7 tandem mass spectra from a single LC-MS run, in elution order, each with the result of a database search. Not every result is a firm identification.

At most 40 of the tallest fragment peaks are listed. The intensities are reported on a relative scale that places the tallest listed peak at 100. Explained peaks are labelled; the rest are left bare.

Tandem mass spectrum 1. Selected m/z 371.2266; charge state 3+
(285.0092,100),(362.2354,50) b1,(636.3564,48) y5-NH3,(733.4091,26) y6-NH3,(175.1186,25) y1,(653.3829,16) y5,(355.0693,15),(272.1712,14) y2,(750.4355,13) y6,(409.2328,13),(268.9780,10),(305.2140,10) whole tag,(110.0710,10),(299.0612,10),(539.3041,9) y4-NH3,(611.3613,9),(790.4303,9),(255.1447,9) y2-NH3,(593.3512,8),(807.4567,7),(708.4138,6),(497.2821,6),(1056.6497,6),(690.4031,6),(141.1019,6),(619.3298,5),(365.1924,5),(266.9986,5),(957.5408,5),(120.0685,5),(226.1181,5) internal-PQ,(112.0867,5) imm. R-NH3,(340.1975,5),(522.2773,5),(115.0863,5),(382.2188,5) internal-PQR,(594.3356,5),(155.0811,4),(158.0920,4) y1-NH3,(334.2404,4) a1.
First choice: [TMTpro]-GPPQRPR - probable
Residues the ladder does not order: P3-R5

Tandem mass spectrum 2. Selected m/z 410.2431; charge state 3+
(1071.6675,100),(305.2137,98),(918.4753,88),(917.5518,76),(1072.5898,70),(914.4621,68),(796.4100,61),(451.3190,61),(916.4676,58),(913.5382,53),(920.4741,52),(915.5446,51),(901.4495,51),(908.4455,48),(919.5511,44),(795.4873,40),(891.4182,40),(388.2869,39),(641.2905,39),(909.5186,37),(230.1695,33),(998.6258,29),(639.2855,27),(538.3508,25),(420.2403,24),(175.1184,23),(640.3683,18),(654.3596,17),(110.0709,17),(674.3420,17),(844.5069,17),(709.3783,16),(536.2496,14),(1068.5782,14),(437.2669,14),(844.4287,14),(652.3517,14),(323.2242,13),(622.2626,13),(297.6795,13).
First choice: none found

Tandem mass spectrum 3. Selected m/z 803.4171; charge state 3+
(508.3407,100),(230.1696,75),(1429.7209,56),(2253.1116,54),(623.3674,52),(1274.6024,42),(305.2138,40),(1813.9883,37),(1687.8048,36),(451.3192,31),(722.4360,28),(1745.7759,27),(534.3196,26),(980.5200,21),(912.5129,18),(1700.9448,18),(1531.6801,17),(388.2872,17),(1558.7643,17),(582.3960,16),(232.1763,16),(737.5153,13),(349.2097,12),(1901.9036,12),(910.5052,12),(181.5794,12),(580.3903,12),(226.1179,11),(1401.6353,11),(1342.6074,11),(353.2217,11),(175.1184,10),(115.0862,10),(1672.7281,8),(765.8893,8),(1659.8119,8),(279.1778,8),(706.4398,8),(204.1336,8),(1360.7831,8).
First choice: unknown

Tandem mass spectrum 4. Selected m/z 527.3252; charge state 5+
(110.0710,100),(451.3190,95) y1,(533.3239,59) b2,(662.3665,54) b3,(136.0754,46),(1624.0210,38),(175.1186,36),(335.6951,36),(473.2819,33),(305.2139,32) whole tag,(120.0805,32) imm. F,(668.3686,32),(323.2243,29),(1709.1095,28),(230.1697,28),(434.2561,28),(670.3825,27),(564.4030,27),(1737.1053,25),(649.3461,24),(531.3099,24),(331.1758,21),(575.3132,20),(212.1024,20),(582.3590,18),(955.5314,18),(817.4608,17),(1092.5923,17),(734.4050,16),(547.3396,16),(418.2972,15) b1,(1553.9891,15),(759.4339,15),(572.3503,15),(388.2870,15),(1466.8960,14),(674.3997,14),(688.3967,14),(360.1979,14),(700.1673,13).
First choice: [TMTpro]-IDEAVLITWTK[TMTpro]RFK[TMTpro] - uncertain

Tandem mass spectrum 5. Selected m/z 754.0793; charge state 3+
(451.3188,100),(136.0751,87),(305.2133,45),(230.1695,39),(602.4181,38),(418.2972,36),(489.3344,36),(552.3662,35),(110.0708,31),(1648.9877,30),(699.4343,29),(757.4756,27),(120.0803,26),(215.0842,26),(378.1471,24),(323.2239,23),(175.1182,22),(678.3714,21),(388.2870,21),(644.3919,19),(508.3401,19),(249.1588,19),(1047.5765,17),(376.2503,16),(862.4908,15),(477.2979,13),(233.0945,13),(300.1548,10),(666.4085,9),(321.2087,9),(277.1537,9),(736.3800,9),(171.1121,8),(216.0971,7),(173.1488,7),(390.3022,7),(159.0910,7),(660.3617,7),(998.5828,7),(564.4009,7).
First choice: no confident match

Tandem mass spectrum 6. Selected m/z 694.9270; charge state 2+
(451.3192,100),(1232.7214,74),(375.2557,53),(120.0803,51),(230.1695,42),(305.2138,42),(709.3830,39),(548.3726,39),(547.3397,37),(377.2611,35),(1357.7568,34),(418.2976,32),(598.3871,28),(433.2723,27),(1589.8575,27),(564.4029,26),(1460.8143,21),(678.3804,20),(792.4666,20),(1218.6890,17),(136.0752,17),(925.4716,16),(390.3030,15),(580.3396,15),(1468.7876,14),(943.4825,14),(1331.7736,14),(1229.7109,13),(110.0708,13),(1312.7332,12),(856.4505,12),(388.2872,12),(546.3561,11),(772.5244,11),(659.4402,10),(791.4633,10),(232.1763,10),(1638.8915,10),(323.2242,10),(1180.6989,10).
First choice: none found

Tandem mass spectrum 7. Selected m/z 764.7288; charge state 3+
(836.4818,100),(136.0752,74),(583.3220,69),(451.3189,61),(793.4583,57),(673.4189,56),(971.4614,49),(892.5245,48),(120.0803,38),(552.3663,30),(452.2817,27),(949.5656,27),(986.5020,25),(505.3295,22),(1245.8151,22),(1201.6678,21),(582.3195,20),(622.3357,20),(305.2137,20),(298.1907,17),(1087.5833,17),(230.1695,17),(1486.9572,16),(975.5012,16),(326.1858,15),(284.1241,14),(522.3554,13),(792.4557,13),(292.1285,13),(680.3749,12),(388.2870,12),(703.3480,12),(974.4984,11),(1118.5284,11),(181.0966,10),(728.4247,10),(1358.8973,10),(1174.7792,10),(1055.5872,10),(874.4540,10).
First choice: unassigned

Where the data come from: Origin (species): Mus musculus. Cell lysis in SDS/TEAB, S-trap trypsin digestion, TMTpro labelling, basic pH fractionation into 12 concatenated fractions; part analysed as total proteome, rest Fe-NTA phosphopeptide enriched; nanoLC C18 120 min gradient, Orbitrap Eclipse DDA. Digestion: trypsin.